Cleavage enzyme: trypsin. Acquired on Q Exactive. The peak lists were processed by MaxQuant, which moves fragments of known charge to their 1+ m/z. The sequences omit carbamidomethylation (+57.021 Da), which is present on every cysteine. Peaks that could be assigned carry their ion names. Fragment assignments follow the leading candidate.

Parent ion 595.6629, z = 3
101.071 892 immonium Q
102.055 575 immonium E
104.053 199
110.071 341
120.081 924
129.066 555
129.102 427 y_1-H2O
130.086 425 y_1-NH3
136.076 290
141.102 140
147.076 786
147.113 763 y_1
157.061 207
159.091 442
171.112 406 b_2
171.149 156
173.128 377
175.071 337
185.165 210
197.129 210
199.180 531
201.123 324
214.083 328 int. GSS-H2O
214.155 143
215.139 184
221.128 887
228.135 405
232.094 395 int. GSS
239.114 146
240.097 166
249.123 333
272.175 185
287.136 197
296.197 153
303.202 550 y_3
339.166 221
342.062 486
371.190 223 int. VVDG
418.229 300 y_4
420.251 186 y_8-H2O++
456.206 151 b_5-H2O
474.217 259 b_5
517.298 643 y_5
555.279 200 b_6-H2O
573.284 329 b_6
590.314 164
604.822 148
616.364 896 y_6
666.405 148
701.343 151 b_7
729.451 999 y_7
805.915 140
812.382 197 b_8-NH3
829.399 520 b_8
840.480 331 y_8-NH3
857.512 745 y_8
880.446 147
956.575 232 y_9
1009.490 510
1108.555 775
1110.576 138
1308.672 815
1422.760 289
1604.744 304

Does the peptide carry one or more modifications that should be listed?
No, nothing to report.

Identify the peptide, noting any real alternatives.
LGSSEVQQVQLVVDGVK, 99%

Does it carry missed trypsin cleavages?
No site was missed.

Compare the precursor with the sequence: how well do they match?
Against the calculated m/z of 595.6633, the error is -0.6 ppm.

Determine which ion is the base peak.
That peak, m/z 729.451, is y_7: the last 7 residues (LVVDGVK), charge 1+.

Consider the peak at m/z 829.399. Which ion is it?
For m/z 829.399, the assignment is b_8: the first 8 residues (LGSSEVQQ), charge 1+.